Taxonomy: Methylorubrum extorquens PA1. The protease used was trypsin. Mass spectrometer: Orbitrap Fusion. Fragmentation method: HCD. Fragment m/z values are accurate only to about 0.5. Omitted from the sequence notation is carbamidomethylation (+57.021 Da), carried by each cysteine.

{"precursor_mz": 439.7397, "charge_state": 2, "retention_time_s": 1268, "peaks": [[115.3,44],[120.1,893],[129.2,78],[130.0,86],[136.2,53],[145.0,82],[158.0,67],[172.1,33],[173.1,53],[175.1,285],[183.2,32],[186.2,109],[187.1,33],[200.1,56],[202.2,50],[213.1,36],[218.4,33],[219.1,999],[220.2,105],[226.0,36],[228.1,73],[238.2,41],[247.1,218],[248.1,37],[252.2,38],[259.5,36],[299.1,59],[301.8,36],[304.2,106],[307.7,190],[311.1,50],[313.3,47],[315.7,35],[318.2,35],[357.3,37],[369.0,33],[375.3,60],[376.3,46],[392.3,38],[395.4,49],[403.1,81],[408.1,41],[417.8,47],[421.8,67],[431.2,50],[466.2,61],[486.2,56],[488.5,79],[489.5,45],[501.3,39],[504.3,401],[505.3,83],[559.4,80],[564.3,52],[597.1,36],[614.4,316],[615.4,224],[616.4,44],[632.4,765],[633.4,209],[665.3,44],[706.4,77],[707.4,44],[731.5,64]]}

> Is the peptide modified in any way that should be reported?
Nope.

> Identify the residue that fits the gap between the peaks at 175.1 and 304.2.
The step is 129.1; glutamate (E) has residue mass 129.0 and matches it.

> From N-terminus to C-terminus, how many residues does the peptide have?
Number of residues: 7.

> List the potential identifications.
{"FVQTVER": 0.90}

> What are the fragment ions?
175.1 is y1, 219.1 is a2, 247.1 is b2, 304.2 is y2, 307.7 is y5-H2O^2, 375.3 is b3, 403.1 is y3, 504.3 is y4, 505.3 is y4 isotope, 632.4 is y5, 633.4 is y5 isotope, 731.5 is y6